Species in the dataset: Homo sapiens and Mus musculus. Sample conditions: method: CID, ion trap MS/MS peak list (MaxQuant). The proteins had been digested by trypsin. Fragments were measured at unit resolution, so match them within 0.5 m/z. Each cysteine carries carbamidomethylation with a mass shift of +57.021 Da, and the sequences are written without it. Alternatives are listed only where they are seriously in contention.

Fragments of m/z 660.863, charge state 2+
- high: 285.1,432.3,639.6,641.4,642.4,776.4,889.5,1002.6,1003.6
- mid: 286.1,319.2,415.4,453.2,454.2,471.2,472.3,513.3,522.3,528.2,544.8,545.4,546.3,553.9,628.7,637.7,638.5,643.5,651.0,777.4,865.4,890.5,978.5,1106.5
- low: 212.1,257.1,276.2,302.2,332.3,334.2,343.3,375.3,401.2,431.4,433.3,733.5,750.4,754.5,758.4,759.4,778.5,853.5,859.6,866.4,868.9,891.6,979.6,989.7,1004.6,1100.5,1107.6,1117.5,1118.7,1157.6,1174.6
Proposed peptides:
* [Carbamyl]-FKLITEDVQGK: 0.70
* FK[Carbamyl]LITEDVQGK: 0.20
The peaks do not settle the modification site.
Neutral mass: 1319.711 Da
Marked peaks, assuming the first: 332.3 y3; 431.4 y4; 546.3 y5; 776.4 y7; 889.5 y8; 1002.6 y9; 319.2 b2; 432.3 b3; 545.4 b4; 890.5 b7; 989.7 b8; 1117.5 b9; 1174.6 b10; 302.2 b2-NH3; 415.4 b3-NH3; 1100.5 b9-NH3; 1157.6 b10-NH3; 528.2 b4-NH3 or y5-H2O; 433.3 b3 isotope; 777.4 y7 isotope; 891.6 b7 isotope; 1003.6 y9 isotope